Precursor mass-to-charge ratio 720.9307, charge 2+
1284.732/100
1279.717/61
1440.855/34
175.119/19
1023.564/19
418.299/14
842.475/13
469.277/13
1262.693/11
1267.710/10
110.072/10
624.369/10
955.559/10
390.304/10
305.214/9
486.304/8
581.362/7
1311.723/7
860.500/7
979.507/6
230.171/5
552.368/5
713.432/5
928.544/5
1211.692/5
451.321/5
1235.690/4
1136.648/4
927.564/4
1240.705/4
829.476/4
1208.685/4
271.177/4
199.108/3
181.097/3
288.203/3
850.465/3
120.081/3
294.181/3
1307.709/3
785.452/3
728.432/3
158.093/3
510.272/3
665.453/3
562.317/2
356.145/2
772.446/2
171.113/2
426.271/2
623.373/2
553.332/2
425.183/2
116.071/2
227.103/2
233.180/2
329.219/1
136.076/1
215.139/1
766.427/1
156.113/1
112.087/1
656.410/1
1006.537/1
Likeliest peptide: (tmtpro)-IYFGGLPTLR (99%)
Modifications: a TMTpro tag on the N-terminus; Elemental formula: C63[13C]7H110N14[15N]2O16; Calculated monoisotopic mass: 1439.8461 Da; Error: +0.5 ppm; Bonds covered: 8 of 9; Neutral mass: 1439.847 Da; Stretches of unproven order: P7-T8
Peak assignments: 112.09 is imm. R-NH3, 120.08 is imm. F, 136.08 is imm. Y, 158.09 is y1-NH3, 175.12 is y1, 271.18 is y2-NH3, 288.20 is y2, 305.21 is tag ion, 390.30 is a1, 418.30 is b1, 425.18 is internal YFGG, 469.28 is y4-NH3, 486.30 is y4, 581.36 is b2, 656.41 is y6, 713.43 is y7, 728.43 is b3, 785.45 is b4, 842.48 is b5, 860.50 is y8, 927.56 is a6, 955.56 is b6, 1006.54 is y9-NH3, 1023.56 is y9, 1440.86 is precursor

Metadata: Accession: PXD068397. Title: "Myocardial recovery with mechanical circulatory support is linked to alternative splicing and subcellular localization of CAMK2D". Sample source (organism): Homo sapiens. Peptides were generated by digestion with trypsin. The mass spectrometer was Q Exactive HF-X. Where isotope peaks gave a fragment's charge, it was converted to its singly charged m/z.